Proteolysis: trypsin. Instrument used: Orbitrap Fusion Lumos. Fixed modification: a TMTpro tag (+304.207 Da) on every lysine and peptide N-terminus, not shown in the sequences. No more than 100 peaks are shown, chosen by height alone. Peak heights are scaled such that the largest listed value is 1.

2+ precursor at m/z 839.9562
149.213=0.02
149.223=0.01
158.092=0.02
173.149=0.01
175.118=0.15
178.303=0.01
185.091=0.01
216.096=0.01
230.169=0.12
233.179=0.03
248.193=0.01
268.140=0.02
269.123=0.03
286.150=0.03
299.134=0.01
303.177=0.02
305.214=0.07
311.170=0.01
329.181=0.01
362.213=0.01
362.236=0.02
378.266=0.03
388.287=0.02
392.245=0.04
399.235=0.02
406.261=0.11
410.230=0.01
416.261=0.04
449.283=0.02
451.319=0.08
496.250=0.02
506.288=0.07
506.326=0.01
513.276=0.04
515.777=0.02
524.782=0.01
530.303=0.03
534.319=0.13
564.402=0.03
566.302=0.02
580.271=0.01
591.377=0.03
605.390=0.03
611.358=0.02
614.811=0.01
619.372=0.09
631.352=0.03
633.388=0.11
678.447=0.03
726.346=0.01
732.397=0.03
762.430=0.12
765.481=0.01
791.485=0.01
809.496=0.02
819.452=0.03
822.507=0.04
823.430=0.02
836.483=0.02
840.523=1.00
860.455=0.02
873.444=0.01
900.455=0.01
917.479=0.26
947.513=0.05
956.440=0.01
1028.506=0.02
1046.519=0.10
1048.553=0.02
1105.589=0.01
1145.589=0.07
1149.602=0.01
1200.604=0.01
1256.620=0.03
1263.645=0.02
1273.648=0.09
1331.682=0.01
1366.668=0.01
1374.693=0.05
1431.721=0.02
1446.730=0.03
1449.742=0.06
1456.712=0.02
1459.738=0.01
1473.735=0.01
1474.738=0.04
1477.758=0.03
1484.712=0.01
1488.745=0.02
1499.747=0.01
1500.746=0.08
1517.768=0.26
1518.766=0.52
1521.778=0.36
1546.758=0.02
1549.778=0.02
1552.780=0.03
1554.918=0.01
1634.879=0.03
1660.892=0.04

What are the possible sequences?
TQVEGQTTNLQR
ID confidence: 99%

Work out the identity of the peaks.
175.118: y1
303.177: y2
416.261: y3
530.303: y4
631.352: y5
732.397: y6
860.455: y7
917.479: y8
1046.519: y9
1145.589: y10
1273.648: y11
406.261: b1
534.319: b2
633.388: b3
762.430: b4
819.452: b5
947.513: b6
1048.553: b7
1149.602: b8
1263.645: b9
158.092: y1-NH3
286.150: y2-NH3
399.235: y3-NH3
513.276: y4-NH3
900.455: y8-NH3
1028.506: y9-H2O
1256.620: y11-NH3
378.266: a1
506.326: a2
605.390: a3
311.170: internal-TNL-H2O
329.181: internal-TNL
305.214: whole tag

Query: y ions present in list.
y1, y2, y3, y4, y5, y6, y7, y8, y9, y10 and y11.

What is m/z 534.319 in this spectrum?
m/z 534.319 is b2: the first 2 residues (TQ), charge 1+.